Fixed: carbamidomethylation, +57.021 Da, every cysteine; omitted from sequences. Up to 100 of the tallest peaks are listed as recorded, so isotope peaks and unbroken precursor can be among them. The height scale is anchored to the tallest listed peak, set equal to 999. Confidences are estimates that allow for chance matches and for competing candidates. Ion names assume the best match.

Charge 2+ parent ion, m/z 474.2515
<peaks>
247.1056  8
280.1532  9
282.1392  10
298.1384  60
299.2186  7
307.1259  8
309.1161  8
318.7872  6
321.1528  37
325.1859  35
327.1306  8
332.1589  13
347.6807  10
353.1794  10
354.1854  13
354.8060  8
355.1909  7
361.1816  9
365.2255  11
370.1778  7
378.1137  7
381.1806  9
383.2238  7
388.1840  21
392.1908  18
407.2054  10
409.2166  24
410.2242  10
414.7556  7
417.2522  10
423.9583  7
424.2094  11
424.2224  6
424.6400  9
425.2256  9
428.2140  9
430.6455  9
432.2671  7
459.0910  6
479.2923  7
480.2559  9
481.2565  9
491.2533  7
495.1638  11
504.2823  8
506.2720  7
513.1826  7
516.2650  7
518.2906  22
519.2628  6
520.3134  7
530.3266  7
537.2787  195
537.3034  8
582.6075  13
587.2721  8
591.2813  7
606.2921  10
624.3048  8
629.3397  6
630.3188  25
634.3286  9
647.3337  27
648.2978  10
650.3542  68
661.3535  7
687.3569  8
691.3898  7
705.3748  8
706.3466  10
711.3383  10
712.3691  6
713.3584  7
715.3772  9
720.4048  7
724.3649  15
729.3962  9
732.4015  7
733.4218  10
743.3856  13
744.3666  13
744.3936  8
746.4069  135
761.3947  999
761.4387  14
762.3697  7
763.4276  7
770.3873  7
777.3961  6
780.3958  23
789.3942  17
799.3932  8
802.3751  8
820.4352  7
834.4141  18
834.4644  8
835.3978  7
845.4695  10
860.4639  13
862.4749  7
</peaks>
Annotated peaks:
b_3: 298.1384
y_2-NH3: 321.1528
int(E[Dehydrated]IGA): 353.1794
y_3-NH3: 392.1908
y_3: 409.2166
y_4: 480.2559
y_5: 537.2787
y_6: 650.3542
y_7-H2O: 743.3856
y_7-NH3: 744.3666
y_7-H2O 13C: 744.3936
y_7: 761.3947
y_8: 860.4639
Possible identities:
- SVE[Dehydrated]IGAAYR - 0.90
Monoisotopic mass: 946.4872 Da
Precursor error: +1.3 ppm
Cleavages seen: 6 of 8
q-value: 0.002
Protein match: TonB-dependent outer membrane receptor ChvT (chvT, A0A0H3CCA6)
Measured neutral mass: 946.488 Da
Residues the ladder does not order: A7-R9

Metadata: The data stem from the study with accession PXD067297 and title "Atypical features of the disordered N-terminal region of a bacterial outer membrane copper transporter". Material from Caulobacter vibrioides NA1000 was analysed. Sample conditions: strain: NA1000; medium: PYE. Enzyme used for proteolysis: trypsin. Run on timsTOF Pro.